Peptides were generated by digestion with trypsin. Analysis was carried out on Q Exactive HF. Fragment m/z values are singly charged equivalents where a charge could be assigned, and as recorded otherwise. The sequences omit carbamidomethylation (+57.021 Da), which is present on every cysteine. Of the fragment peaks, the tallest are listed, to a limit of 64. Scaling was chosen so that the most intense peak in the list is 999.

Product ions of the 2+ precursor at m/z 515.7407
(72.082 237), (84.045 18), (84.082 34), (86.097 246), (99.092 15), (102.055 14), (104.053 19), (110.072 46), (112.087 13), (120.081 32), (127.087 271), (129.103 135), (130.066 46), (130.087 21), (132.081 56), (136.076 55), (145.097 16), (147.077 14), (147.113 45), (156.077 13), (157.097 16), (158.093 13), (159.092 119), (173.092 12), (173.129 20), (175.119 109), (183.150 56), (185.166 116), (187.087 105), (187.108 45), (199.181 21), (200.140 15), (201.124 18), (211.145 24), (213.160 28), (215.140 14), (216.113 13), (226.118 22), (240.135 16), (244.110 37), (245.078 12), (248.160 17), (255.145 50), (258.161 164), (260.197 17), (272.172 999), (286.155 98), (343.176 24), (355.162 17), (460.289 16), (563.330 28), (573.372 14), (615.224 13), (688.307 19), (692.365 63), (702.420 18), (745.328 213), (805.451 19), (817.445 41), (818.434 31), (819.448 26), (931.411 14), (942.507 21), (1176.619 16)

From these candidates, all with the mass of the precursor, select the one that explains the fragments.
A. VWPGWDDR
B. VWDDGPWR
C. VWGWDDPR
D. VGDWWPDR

Candidate C.

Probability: 98%
Annotated peaks: 175.12: y1, 272.17: y2, 688.31: y5, 745.33: y6, 931.41: y7, 286.16: b2, 343.18: b3, 158.09: y1-NH3, 255.15: y2-NH3, 258.16: a2, 216.11: WG-CO internal, 244.11: WG internal, 72.08: V immonium, 112.09: R-NH3 immonium, 159.09: W immonium